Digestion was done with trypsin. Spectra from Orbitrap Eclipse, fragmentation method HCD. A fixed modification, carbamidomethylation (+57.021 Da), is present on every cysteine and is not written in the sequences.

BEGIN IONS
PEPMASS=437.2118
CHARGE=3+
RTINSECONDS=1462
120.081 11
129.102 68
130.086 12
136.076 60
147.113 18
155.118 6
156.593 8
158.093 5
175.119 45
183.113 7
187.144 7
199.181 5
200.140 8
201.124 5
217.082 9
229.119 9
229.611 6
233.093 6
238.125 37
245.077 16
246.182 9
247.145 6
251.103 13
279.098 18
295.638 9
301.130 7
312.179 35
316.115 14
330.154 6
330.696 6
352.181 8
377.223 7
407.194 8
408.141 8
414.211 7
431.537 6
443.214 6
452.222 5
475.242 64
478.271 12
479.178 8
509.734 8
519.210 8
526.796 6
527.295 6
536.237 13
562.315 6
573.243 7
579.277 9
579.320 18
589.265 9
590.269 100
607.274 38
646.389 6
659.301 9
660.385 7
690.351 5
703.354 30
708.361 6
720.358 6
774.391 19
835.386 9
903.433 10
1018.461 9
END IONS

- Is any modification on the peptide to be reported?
  No modification to report.

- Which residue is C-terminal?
  Arginine, symbol R.

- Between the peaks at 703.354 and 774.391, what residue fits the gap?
  Taking the difference yields 71.037, in agreement with alanine (A), residue mass 71.037.

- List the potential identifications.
  KYDEALDYHR
Estimated confidence: 0.99

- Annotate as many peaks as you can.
  immonium Y 136.076, y2^2 156.593, y1-17 158.093, y1 175.119, int. LD-28 201.124, int. DE-28 217.082, int. LD 229.119, y3-17^2 229.611, y3^2 238.125, int. DE 245.077, int. YD-28 251.103, int. YD 279.098, y4^2 295.638, int. YH 301.130, y2 312.179, int. DEA 316.115, y5^2 352.181, b3 407.194, int. YDE 408.141, precursor-17^3 431.537, y7-18^2 443.214, y7^2 452.222, y3 475.242, int. YDEA 479.178, y8^2 509.734, b4-17 519.210, b4 536.237, y4-17 573.243, a5 579.277, b5-18 589.265, y4 590.269, b5 607.274, y5 703.354, b6 720.358, y6 774.391, b7 835.386, y7 903.433, y8 1018.461

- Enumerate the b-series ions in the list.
  b3, b4, b5, b6 and b7.

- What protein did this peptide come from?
  Cell division cycle protein 16 homolog isoform X1 (Cdc16, A0A9J7J4A3), residues 486 to 495 (other genes whose proteins hold it: 1).

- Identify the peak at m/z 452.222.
  The peak at m/z 452.222 is assigned to y7^2, which represents the last 7 residues (EALDYHR), charge 2+.